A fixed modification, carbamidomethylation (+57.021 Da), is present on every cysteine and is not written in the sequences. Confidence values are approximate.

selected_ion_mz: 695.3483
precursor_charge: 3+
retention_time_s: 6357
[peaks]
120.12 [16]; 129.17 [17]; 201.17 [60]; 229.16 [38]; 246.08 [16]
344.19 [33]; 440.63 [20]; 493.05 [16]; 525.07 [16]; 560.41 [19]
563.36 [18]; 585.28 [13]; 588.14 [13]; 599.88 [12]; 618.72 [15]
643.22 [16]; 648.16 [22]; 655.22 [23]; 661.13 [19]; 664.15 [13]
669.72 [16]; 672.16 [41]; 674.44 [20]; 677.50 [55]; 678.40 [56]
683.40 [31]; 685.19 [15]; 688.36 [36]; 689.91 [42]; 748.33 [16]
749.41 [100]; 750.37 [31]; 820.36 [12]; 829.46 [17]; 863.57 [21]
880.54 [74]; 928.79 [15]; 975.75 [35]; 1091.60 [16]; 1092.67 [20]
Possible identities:
* DLDLKPFFDLMADESTVK | confident, 99%
Modifications: none | Chemical formula: C94H146N20O31S | Bonds covered: 10 of 17 | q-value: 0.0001 | Protein match: Ribonuclease D (rnd, A0A2N9AQ72) | Protein positions: 60-77 | Organism: Methylorubrum extorquens | Residues whose order the peaks leave open: D1-L2, L4-K5, P6-F7, F8-D9, E14-T16, V17-K18
Peaks accounted for: 246.08: y2; 563.36: y5; 678.40: y6; 749.41: y7; 880.54: y8; 928.79: y16 2+; 229.16: b2; 344.19: b3; 585.28: b5; 829.46: b7; 1091.60: b9; 129.17: y1-H2O; 201.17: a2; 120.12: imm(F)

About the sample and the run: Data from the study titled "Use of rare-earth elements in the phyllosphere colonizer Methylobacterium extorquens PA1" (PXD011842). The sample was taken from Methylorubrum extorquens PA1. Sample details: strain: PA1; material: bacterial cells; setting: in planta (Arabidopsis thaliana phyllosphere). Cleaved with trypsin. MS/MS on Orbitrap Fusion, fragmentation by HCD. Expect fragment mass errors of up to 0.5 m/z.